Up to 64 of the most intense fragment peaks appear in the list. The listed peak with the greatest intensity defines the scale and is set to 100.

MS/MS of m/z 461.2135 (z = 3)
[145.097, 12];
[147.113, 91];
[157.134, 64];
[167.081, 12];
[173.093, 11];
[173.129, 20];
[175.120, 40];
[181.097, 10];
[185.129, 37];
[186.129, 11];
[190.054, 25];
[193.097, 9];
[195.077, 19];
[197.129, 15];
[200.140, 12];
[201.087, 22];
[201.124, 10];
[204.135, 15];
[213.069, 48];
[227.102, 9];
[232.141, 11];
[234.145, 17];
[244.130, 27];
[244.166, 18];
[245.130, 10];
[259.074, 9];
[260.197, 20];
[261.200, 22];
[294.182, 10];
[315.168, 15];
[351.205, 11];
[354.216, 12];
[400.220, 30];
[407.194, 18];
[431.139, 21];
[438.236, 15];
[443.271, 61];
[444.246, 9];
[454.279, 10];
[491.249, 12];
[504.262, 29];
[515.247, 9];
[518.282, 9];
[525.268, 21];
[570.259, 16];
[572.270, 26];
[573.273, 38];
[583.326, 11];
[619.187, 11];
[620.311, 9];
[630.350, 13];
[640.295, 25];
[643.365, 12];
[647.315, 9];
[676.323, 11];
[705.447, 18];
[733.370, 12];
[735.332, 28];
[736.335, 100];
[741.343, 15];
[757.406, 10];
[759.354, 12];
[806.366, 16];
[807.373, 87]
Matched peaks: 147.11 is y1; 244.13 is b2; 640.30 is y6; 525.27 is y5; 407.19 is b3; 570.26 is b4; 741.34 is y7; 438.24 is y4; 351.21 is y3; 294.18 is y2; 227.10 is b2-NH3
Rank 1: KDYYATDSSGFK
Posterior probability: 99%
Other possibilities: n/a
Molecular formula: C62H88N14O22
Calculated mass: 1380.6198 Da
Mass error: -0.8 ppm
Matched intensity: 19%
Bonds covered: 10 of 11
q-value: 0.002
Protein: Arylphorin subunit alpha (A0A8R2C8Y4)
Species: Bombyx mori

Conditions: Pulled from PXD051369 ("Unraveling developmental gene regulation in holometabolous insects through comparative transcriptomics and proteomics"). Species: Bombyx mori. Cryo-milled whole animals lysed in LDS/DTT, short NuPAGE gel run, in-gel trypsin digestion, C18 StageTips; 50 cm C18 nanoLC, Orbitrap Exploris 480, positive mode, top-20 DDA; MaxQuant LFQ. Experimental condition: material: whole animal; time: pupa, day 3 post-pupation; stage: pupa. The proteins were cleaved with trypsin. Precursors were fragmented using HCD; instrument: Orbitrap Exploris 480.